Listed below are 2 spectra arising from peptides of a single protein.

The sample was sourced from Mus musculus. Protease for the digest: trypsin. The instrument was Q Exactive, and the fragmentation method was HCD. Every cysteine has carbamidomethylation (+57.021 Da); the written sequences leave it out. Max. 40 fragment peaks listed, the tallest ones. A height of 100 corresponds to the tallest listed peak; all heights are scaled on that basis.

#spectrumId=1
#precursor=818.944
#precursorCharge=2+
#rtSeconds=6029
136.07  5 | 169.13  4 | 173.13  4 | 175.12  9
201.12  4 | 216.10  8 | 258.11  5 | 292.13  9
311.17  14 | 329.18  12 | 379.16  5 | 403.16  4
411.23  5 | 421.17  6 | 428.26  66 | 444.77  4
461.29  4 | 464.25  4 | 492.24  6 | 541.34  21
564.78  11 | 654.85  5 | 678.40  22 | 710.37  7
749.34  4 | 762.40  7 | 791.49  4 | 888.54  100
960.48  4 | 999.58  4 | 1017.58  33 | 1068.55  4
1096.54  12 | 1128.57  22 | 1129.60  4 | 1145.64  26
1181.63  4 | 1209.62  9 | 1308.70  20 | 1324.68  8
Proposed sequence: LSQYQEPIHLPGVR (very high, 99%)
Fragment assignments: 888.54 [y8], 428.26 [y4], 1017.58 [y9], 1145.64 [y10], 678.40 [y6], 541.34 [y5], 1308.70 [y11], 311.17 [b3-H2O], 1096.54 [b9], 329.18 [b3], 292.13 [int QY], 175.12 [y1], 1209.62 [b10], 216.10 [int SQ], 762.40 [y13²⁺], 710.37 [y12-NH3²⁺], 421.17 [int YQE], 492.24 [b4], 654.85 [y11²⁺], 136.07 [Y immonium], 258.11 [int QE], 379.16 [int SQY], 411.23 [y4-NH3], 791.49 [y7], 464.25 [a4], 201.12 [b2], 1068.55 [a9], 461.29 [int PIHL], 444.77 [y8²⁺], 749.34 [b6], 1181.63 [a10], 403.16 [int YQE-H2O], 999.58 [y9-H2O], 173.13 [a2]

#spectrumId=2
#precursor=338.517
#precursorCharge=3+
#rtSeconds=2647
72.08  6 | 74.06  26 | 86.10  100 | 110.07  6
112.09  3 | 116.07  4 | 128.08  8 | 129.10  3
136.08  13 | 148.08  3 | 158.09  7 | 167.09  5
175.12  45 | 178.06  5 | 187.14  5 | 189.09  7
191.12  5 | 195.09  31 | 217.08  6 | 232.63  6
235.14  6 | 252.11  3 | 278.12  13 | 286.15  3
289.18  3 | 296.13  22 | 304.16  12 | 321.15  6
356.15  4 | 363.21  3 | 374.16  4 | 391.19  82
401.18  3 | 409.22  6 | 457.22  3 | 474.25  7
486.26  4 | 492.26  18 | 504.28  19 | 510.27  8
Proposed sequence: GHTLTLSER (very high, 99%)
Fragment assignments: 86.10 [L/I immonium], 391.19 [y3], 175.12 [y1], 195.09 [b2], 74.06 [T immonium], 296.13 [b3], 504.28 [y4], 492.26 [b5-H2O], 278.12 [b3-H2O], 304.16 [y2], 510.27 [b5], 189.09 [int SE-CO], 158.09 [y1-NH3], 110.07 [H immonium], 217.08 [int SE], 409.22 [b4], 167.09 [a2], 486.26 [y4-H2O], 374.16 [y3-NH3], 286.15 [y2-H2O], 112.09 [R-NH3 immonium]

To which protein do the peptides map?
Propionyl-CoA carboxylase alpha chain, mitochondrial (Pcca, Q91ZA3).

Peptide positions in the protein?
LSQYQEPIHLPGVR (413-426), GHTLTLSER (510-518).

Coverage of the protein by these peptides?
23 of 724 residues; coverage 3%.